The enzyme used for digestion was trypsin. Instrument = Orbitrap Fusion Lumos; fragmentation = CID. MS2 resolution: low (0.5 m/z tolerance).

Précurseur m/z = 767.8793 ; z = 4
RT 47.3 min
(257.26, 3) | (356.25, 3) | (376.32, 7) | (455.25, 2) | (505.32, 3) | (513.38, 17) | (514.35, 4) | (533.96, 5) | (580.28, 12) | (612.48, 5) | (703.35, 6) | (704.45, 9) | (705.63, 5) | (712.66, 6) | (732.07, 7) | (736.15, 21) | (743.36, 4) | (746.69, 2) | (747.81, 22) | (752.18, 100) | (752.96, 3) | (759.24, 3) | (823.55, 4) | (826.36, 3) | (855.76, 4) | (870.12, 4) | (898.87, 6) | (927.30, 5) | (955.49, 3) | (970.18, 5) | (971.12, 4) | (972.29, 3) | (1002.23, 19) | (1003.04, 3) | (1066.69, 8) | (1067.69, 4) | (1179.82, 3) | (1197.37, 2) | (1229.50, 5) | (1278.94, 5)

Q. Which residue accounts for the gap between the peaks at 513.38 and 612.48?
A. The gap amounts to 99.10; the matching residue is valine (V) at residue mass 99.07.

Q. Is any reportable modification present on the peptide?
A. Yes, report a TMT 6/10/11-plex tag on the N-terminus, carbamidomethylation on C1, oxidation on M3, oxidation on M8, a TMT 6/10/11-plex tag on K13 and a TMT 6/10/11-plex tag on K20.

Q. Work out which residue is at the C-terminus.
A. Lysine [K].

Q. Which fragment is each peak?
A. 376.32 is y1 +K[+229.1629], 513.38 is y2 +H, 257.26 is y2^2, 612.48 is y3 +V, 356.25 is y4^2 +V, 1066.69 is y7 +PEE, 533.96 is y7^2, 712.66 is y8^2 +K[+229.1629], 580.28 is y11^3 +SNL, 505.32 is b2 +[+229.1629]-C[+57.0215]D, 955.49 is b6, 1002.23 is b13^2, 1179.82 is b16^2 +PEE, 1278.94 is b18^2 +VV, 514.35 is y2 iso1, 1067.69 is y7 iso1

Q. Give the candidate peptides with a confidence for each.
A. [+229.1629]-C[+57.0215]DM[+15.9949]DSTNM[+15.9949]DSNLK[+229.1629]PEEVVHK[+229.1629]
Estimated probability: 99%